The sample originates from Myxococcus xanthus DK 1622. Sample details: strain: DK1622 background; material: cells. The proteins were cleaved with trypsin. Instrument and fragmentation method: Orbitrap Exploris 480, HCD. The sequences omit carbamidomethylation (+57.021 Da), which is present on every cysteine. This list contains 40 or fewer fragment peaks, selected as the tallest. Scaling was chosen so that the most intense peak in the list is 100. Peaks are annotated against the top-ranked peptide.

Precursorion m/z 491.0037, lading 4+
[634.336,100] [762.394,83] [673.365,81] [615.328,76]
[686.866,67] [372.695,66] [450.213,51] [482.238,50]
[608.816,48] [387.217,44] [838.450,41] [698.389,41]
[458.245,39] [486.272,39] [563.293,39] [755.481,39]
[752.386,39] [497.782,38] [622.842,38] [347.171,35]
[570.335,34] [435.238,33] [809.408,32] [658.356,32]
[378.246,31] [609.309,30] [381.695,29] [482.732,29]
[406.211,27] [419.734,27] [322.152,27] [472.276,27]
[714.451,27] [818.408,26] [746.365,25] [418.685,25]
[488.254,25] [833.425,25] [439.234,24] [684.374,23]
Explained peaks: 838.45 y8; 419.73 y8(2+); 488.25 y9(2+); 608.82 y12(2+); 406.21 y12(3+); 387.22 b3
Proposed peptide: RMVINMGPSHPATHGTVR (60%)
Measured neutral mass: 1959.986 Da